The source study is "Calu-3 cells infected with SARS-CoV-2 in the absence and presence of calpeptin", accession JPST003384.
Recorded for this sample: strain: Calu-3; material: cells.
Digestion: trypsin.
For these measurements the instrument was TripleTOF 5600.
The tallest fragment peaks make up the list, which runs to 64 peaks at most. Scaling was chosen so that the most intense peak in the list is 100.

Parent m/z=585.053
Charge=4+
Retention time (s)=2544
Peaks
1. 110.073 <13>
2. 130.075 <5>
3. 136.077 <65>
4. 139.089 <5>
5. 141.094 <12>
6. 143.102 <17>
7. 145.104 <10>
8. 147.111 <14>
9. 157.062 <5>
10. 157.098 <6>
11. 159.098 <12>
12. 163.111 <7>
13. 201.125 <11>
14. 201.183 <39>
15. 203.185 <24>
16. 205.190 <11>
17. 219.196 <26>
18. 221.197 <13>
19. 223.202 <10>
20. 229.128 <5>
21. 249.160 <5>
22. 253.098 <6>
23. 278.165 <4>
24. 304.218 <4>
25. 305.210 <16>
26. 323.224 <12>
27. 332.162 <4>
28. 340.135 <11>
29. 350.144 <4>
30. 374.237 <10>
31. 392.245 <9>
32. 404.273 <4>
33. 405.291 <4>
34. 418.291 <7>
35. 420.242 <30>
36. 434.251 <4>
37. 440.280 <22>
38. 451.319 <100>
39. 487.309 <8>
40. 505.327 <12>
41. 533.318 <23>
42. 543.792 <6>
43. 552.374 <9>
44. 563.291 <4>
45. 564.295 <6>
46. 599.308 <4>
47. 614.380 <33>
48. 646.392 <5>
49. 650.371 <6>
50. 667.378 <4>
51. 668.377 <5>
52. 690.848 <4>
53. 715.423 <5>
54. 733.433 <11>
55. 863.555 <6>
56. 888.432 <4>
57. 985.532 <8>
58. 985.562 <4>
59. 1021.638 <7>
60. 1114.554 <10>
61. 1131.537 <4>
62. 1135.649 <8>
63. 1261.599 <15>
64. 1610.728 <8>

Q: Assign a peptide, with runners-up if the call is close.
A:
1. (itraq8)-DLISHDEM(ox)FSDIYK(itraq8) (0.99)

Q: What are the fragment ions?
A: 451.319 [y1], 136.077 [Imm-Y], 614.380 [y2], 420.242 [b1], 533.318 [b2], 305.210 [whole tag], 1261.599 [b8], 110.073 [Imm-H], 505.327 [a2], 733.433 [b4], 1114.554 [b7], 392.245 [a1], 985.532 [b6], 1610.728 [b11], 715.423 [b4-H2O]

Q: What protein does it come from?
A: Translationally-controlled tumor protein (TPT1, P13693), residues 6 to 19.

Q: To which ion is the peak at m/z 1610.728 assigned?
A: At m/z 1610.728: b11, corresponding to the first 11 residues (DLISHDEMFSD), charge 1+.

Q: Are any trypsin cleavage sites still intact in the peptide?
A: None present.

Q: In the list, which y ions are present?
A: y1 and y2.